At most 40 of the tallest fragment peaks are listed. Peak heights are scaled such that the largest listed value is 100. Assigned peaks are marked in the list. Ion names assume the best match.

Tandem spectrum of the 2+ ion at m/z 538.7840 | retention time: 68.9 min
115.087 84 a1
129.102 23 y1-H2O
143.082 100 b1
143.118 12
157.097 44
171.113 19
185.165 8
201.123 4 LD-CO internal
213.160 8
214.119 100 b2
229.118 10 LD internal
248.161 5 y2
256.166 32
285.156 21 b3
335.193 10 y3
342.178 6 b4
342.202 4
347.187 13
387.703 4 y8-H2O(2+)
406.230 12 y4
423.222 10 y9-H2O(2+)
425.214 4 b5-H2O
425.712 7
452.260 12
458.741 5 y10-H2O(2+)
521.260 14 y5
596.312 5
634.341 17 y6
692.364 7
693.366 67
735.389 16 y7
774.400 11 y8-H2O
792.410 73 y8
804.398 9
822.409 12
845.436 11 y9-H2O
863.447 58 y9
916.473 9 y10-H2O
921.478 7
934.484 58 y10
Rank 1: (carb)-VAAGTLDASTK - 0.99
Modifications: carbamylation on the N-terminus | Chemical formula: C44H77N13O18 | Precursor mass error: +2.3 ppm | Matched intensity: 71% | Cleavages seen: 9 of 10 | Protein: Condensin complex subunit 2 (NCAPH, Q15003) | Neutral mass: 1075.553 Da | Residues whose order the peaks leave open: T10-K11

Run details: Organism: Homo sapiens. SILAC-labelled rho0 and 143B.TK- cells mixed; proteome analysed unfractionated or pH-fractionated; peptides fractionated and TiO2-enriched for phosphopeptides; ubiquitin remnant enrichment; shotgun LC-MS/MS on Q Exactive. The sample: material: cells; strain: 143B.TK- and its rho0 derivative (mixed); method: SILAC labelling, Q Exactive; silac mix: rho0 cells versus parental 143B.TK- cells. Peptides were produced with trypsin as the protease. Fragmentation type: HCD.